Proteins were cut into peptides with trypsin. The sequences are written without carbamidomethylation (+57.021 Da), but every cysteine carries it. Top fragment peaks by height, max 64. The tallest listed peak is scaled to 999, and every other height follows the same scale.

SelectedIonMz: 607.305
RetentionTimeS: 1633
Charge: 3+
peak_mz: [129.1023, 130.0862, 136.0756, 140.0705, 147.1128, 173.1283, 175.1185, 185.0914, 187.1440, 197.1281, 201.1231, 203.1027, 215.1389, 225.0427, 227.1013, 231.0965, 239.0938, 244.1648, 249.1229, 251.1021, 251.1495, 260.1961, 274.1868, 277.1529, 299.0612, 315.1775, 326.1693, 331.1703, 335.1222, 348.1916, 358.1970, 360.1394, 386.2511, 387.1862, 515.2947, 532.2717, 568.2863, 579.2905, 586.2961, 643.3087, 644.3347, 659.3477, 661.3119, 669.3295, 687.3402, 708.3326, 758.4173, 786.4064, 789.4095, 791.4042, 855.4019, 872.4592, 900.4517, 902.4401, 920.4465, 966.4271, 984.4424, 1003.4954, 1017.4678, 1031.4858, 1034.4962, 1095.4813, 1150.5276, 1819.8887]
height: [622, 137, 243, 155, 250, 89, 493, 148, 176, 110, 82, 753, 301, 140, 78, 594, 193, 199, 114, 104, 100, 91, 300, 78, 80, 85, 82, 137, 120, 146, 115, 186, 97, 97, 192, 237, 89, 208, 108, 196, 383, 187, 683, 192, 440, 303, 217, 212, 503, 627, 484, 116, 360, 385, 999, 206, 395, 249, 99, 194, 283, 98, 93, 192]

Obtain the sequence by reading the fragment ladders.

Given a precursor m/z of 607.305 and a charge of 3+, the neutral mass equals 1818.893 Da.

y series, C-terminal residue first, counted from water plus a proton (19.018):
y1 175.1185: +156.1007 = R
y2 274.1868: +99.0683 = V
y4 532.2717: +258.0849 = a mass that would fit E + E
y5 661.3119: +129.0402 = E
y6 789.4095: +128.0976 = K
y7 920.4465: +131.0370 = M
y8 1034.4962: +114.0497 = N
Whole peptide (MH+) minus the last y ion: 785.40 = a stretch of undetermined residues

From the N-terminus, the b series, with one proton (1.007) as its origin:
b(n) 331.1703: +330.1630 = a stretch of undetermined residues
b(n) 586.2961: +255.1258 = a stretch of undetermined residues
b(n) 687.3402: +101.0441 = T
b(n) 786.4064: +99.0662 = V
b(n) 900.4517: +114.0453 = N
b(n) 1031.4858: +131.0341 = M

Partial sequence: {330.1630}{255.1258}TVNMKE{258.0849}VR.

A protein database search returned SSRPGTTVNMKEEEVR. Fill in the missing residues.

330.1630 Da is SSR, whose residues add up to 330.165.
255.1258 Da is PGT, whose residues add up to 255.122.
258.0849 Da is EE, whose residues add up to 258.085.
The peptide's calculated mass is 1818.889 Da.

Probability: 0.99
Fragment assignments:
  175.1185 y1+
  274.1868 y2+
  532.2717 y4+
  661.3119 y5+
  789.4095 y6+
  920.4465 y7+
  1034.4962 y8+
  331.1703 b3+
  586.2961 b6+
  687.3402 b7+
  786.4064 b8+
  900.4517 b9+
  1031.4858 b10+
  643.3087 y5-H2O+
  902.4401 y7-H2O+
  1017.4678 y8-NH3+
  568.2863 b6-H2O+
  669.3295 b7-H2O+
  659.3477 a7+
  758.4173 a8+
  872.4592 a9+
  1003.4954 a10+
  1819.8887 p+
  387.1862 internal-KEE